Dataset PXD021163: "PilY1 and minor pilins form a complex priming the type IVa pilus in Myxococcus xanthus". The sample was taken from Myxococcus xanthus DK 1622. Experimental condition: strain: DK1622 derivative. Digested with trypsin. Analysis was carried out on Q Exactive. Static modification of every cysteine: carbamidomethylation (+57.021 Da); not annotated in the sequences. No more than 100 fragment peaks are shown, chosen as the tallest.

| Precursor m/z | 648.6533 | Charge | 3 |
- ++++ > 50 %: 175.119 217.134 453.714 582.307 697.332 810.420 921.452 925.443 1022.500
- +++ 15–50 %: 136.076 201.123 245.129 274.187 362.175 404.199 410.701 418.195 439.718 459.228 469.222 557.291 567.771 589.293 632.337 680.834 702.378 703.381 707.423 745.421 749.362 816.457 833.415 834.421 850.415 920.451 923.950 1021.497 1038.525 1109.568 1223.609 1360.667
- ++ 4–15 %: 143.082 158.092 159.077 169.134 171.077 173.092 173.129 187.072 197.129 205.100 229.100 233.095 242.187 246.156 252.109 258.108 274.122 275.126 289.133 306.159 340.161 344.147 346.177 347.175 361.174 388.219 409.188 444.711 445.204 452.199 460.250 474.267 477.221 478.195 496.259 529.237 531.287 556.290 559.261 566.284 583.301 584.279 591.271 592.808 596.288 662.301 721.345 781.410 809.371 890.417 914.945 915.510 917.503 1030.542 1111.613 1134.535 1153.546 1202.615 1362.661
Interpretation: PFTTHHNALDIDLYMR (confidence 0.99)
Mods: none
Formula: C87H130N24O25S
From protein: Lysine--tRNA ligase (lysS, Q1D380)
Species: Myxococcus xanthus
Order not shown by the fragments: none
Ions assigned: 175.119 is y1 +R; 306.159 is y2 +M; 469.222 is y3 +Y; 582.307 is y4 +L; 697.332 is y5 +D; 810.420 is y6 +I; 925.443 is y7 +D; 1038.525 is y8 +L; 1109.568 is y9 +A; 1223.609 is y10 +N; 1360.667 is y11 +H; 680.834 is y11²⁺; 749.362 is y12²⁺ +H; 850.415 is y14²⁺ +TT; 923.950 is y15²⁺ +F; 245.129 is b2 +PF; 346.177 is b3 +T; 584.279 is b5 +TH; 721.345 is b6 +H; 361.174 is b6²⁺; 418.195 is b7²⁺ +N; 453.714 is b8²⁺ +A; 1134.535 is b10 +LD; 567.771 is b10²⁺; 158.092 is y1-NH3; 289.133 is y2-NH3; 452.199 is y3-NH3; 340.161 is y5-H2O²⁺; 1021.497 is y8-NH3; 914.945 is y15-H2O²⁺; 409.188 is b7-H2O²⁺; 444.711 is b8-H2O²⁺; 445.204 is b8-NH3²⁺; 559.261 is b10-NH3²⁺; 217.134 is a2; 556.290 is a5; 252.109 is internal-HN; 275.126 is internal-HH; 344.147 is internal-DID; 477.221 is internal-TTHH; 136.076 is immonium Y